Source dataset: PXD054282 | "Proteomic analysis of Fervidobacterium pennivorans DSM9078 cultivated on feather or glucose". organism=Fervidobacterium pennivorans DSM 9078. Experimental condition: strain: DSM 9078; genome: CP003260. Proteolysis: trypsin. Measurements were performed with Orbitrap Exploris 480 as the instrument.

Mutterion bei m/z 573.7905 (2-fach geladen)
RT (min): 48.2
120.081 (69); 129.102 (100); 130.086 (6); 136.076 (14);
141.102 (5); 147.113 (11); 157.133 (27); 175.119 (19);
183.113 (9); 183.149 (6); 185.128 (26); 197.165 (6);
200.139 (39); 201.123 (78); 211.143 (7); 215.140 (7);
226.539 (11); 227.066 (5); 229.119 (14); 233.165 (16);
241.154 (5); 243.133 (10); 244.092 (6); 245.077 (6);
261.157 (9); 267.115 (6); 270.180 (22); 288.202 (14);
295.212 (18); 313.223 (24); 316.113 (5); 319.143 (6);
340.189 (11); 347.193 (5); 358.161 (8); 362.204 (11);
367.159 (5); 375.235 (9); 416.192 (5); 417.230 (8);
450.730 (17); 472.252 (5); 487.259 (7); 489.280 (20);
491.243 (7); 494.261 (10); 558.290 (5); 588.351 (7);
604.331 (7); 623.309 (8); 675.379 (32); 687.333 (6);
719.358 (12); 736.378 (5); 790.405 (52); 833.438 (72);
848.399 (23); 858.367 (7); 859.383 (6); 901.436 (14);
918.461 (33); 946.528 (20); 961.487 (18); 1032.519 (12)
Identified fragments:
175.119	y1+
288.202	y2+
375.235	y3+
489.280	y4+
588.351	y5+
675.379	y6+
790.405	y7+
918.461	y8+
229.119	b2+
859.383	b8+
472.252	y4-NH3+
901.436	y8-NH3+
450.730	y8-H2O++
201.123	a2+
Putative peptide: DLQDSVNSIR
Probability: 0.99
Modifications: none | Chemical formula: C46H79N15O19 | Calculated monoisotopic mass: 1145.5677 Da | Bond coverage: 8 of 9 | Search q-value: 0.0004 | Source protein: S-layer protein (Ferpe_1133, H9UCJ1) | Protein positions: 248-257 | Taxon: Fervidobacterium pennivorans | Stretches of unproven order: D1-L2
Apparently also in the isolation window: IAIEDIETNK, 2+, precursor 573.31. Ions: y1+ 147.113, b2+ 185.128, y2+ 261.157, y3+ 362.204, y4+ 491.243, y5+ 604.331, y6+ 719.358, y7+ 848.399, y8+ 961.487, y9+ 1032.519